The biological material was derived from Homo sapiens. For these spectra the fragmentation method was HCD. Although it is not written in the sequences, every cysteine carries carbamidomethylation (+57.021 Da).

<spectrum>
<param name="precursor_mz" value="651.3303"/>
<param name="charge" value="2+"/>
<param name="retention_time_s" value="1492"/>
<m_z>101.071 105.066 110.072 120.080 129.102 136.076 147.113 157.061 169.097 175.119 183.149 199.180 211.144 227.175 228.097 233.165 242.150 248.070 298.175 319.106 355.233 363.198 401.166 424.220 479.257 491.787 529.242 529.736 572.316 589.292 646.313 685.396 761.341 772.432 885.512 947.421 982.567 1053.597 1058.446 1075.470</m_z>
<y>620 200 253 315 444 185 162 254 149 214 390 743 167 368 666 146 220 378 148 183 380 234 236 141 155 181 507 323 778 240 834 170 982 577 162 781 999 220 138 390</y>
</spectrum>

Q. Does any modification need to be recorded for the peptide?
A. Yes, modified as follows: deamidation on N5.

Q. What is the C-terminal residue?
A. Arginine, symbol R.

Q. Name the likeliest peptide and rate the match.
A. IIQWN(+0.98)GPESTR (confident)

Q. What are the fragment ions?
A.
101.071  Q immonium
175.119  y_1
199.180  a_2
227.175  b_2
242.150  int. IQ
355.233  b_3
363.198  y_3
529.242  y_9-H2O 2+
589.292  y_5
646.313  y_6
761.341  y_7
947.421  y_8
1058.446  y_9-NH3
1075.470  y_9

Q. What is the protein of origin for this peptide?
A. Villin-1 (VIL1, P09327), residues 174 to 184.

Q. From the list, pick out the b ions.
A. b2 and b3.

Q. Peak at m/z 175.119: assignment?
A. The ion y_1 accounts for m/z 175.119: the last residue (R), charge 1+.